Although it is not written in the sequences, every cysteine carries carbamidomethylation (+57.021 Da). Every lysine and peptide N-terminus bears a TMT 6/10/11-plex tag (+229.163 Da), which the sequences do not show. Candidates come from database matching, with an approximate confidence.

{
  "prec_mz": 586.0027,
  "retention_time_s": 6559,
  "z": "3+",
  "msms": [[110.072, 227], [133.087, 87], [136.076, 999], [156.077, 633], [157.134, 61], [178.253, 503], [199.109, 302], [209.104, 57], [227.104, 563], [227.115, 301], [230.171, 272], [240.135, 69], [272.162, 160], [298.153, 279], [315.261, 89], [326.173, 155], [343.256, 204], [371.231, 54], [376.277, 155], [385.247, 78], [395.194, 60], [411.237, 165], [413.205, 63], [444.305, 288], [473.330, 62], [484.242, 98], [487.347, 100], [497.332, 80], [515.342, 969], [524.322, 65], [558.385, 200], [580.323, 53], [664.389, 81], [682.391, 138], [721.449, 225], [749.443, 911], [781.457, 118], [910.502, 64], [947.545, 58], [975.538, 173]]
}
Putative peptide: LTAAYPEVSAIIAAH (firm, 99%)
Modified residues: only the fixed ones | Formula: C78[13C]4H131N18[15N]O23 | Calculated mass: 1754.9770 Da | Precursor error: +5.3 ppm | Explained intensity: 86% | Cleavages seen: 12 of 14 | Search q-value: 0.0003 | Measured neutral mass: 1754.986 Da | Peptide ends: one end was not made by the enzyme
Matched peaks:
  156.077 y(1)
  227.115 y(2)
  298.153 y(3)
  411.237 y(4)
  524.322 y(5)
  682.391 y(7)
  781.457 y(8)
  910.502 y(9)
  343.256 b(1)
  444.305 b(2)
  515.342 b(3)
  749.443 b(5)
  975.538 b(7)
  209.104 y(2)-H2O
  497.332 b(3)-H2O
  315.261 a(1)
  487.347 a(3)
  721.449 a(5)
  947.545 a(7)
  580.323 precursor-NH3^3
  199.109 internal PE-CO
  227.104 internal PE
  272.162 internal SAI
  326.173 internal PEV
  371.231 internal VSAI
  385.247 internal SAII
  413.205 internal PEVS
  484.242 internal PEVSA
  110.072 imm(H)
  136.076 imm(Y)
  230.171 intact tag

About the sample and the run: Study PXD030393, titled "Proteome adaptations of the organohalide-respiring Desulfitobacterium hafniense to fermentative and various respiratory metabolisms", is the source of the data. Sample organism: Desulfitobacterium hafniense DCB-2. The digestion used trypsin. Peptides were fragmented with HCD and the spectra were recorded on Orbitrap Fusion Lumos.